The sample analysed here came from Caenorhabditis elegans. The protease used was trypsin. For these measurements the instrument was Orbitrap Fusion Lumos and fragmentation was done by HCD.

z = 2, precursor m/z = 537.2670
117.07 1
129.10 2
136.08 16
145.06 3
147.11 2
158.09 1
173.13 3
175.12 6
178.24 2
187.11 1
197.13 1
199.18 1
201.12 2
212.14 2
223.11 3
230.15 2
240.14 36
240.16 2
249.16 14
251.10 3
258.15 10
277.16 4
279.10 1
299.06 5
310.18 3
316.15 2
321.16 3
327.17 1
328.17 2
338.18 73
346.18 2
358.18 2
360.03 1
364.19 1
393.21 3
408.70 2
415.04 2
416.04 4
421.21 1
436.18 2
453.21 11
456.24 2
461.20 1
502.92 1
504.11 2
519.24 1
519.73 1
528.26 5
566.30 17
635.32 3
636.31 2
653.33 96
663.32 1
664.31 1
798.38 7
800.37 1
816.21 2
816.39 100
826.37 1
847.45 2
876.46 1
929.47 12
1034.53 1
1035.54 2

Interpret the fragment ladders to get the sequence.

The precursor ion (m/z 537.2670, charge 2+) has a neutral mass of 1072.519 Da.

With water plus a proton (19.018) as the starting point, the y ladder from the C-terminus reads:
y1 175.12: +156.10 = R
y2 338.18: +163.06 = Y
y3 453.21: +115.03 = D
y4 566.30: +113.09 = L/I
y5 653.33: +87.03 = S
y6 816.39: +163.06 = Y
y7 929.47: +113.08 = L/I
MH+ - last y ion: 144.06 = tentatively G + S, order unknown

b series, reading in from the N-terminus, initial value a proton (1.007):
b2 145.06: +144.05 = tentatively G + S, order unknown
b3 258.15: +113.09 = L/I
b4 421.21: +163.06 = Y

These singly charged ions give only part of the sequence: <gap 144.05>LYSLDYR. Mass does not tell L from I, so L stands for either.

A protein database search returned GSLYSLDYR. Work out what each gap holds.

144.05: GS, 144.053 by calculation
Whole peptide: calculated 1072.519 Da, measured 1072.519.

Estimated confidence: 99%
Peak annotations: 175.12 = y1, 338.18 = y2, 453.21 = y3, 566.30 = y4, 653.33 = y5, 327.17 = y5²⁺, 816.39 = y6, 408.70 = y6²⁺, 929.47 = y7, 145.06 = b2, 258.15 = b3, 421.21 = b4, 158.09 = y1-NH3, 321.16 = y2-NH3, 436.18 = y3-NH3, 635.32 = y5-H2O, 798.38 = y6-H2O, 456.24 = y7-H2O²⁺, 240.14 = b3-H2O, 117.07 = a2, 230.15 = a3, 393.21 = a4, 528.26 = precursor-H2O²⁺, 173.13 = int. SL-CO, 201.12 = int. SL, 223.11 = int. YS-CO, 249.16 = int. LY-CO, 251.10 = int. YS, 277.16 = int. LY, 279.10 = int. DY, 316.15 = int. SLD, 346.18 = int. SLY-H2O, 364.19 = int. SLY, 136.08 = imm. Y